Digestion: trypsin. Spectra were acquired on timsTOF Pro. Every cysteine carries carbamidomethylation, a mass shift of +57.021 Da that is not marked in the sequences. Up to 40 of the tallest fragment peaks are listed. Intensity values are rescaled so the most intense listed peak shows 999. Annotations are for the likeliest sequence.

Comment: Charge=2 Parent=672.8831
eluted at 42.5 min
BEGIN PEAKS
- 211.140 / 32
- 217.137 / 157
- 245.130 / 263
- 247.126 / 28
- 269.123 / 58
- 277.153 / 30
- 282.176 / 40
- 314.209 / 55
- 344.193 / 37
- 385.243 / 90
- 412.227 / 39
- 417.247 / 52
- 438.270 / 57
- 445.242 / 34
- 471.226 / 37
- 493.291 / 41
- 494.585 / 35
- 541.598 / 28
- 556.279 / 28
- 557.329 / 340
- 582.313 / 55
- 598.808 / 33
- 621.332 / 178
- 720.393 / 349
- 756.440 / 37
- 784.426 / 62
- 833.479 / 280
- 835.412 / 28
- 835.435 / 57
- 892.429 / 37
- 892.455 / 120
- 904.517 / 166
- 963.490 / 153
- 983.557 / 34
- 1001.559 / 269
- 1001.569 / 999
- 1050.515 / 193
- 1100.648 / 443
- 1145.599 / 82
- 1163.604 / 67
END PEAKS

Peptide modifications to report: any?
Negative.

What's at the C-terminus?
Lysine, K.

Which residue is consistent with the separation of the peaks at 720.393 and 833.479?
The gap equals 113.086 and corresponds to leucine or isoleucine (L/I), which has a residue mass of 113.084.

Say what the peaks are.
557.329 = y5, 720.393 = y6 +Y, 833.479 = y7 +L, 417.247 = y7(2+), 904.517 = y8 +A, 1001.569 = y9 +P, 1100.648 = y10 +V, 245.130 = b2 +LM, 314.209 = y3-17, 983.557 = y9-18, 217.137 = a2, 277.153 = int(LY), 445.242 = int(PALY)

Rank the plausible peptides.
LMVPALYPELAK (99%)

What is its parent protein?
O-antigen membrane transport protein (CCNA_01224, A0A0H3C6T7), residues 284 to 295.

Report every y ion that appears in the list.
y5, y6, y7, y8, y9 and y10.